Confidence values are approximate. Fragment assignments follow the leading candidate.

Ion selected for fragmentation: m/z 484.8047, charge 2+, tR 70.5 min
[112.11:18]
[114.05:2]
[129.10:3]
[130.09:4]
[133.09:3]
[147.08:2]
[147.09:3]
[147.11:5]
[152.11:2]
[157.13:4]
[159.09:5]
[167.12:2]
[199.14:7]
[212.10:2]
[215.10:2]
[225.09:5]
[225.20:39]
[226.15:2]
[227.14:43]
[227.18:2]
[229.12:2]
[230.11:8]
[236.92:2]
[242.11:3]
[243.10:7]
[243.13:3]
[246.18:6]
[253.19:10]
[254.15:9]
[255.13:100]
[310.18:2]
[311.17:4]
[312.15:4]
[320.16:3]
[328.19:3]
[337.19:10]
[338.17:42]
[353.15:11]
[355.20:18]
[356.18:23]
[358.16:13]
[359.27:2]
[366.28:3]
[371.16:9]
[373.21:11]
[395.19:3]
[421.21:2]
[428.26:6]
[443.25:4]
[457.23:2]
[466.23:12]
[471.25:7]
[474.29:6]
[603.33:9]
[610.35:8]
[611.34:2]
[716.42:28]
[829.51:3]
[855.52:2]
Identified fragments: {"147.11": "y1", "246.18": "y2", "359.27": "y3", "474.29": "y4", "603.33": "y5", "716.42": "y6", "829.51": "y7", "253.19": "b2", "366.28": "b3", "610.35": "b5", "129.10": "y1-18", "130.09": "y1-17", "112.11": "a1", "225.20": "a2", "328.19": "int DLV", "358.16": "int LED", "457.23": "int EDLV", "471.25": "int LLED"}
Possible sequences:
#1 [Delta:H(2)C(2)]-LLLEDLVK, probable
Mods: an acetaldehyde adduct on the N-terminus | Calculated monoisotopic mass: 967.5954 Da | Mass error: -0.6 ppm | Backbone bonds with an ion: 7 of 7 | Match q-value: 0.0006 | From protein: Acetyl-CoA carboxylase 1 (Acaca, Q5SWU9) | Precursor neutral mass: 967.595 Da

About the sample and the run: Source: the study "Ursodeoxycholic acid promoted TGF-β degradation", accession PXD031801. Species of origin: Mus musculus. Sample details: strain: HEK293T; material: immunoprecipitate from cells. The digestion used trypsin. Mass spectrometer: Orbitrap Fusion Lumos. Fragmentation method: HCD.